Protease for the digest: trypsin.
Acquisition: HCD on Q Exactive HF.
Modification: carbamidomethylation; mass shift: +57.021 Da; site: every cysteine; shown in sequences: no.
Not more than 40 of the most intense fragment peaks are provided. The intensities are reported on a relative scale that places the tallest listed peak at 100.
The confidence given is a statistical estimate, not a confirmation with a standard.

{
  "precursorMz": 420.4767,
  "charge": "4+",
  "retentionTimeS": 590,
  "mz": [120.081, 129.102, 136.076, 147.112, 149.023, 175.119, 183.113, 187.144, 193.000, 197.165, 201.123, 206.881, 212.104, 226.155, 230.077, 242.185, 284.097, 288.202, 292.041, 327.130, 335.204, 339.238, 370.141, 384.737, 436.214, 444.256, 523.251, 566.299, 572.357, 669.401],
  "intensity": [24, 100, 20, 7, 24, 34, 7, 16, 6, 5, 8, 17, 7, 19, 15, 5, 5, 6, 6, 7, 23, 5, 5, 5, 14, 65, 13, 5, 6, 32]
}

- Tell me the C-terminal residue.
  Arginine (R)

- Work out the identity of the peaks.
  175.119 -> y(1), 242.185 -> b(2), 327.130 -> int(PND), 335.204 -> y(6)(2+), 339.238 -> b(3), 384.737 -> y(7)(2+), 444.256 -> y(4), 572.357 -> y(5), 669.401 -> y(6)

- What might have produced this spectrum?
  {"KIPNDNDNVPKPTAR": "firm"}

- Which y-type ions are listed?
  y1, y4, y5, y6 and y7.

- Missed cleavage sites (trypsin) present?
  The peptide has 1, after K1.

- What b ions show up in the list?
  b2 and b3.

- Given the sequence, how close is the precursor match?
  We calculate m/z 420.4772, so the error is -1.3 ppm.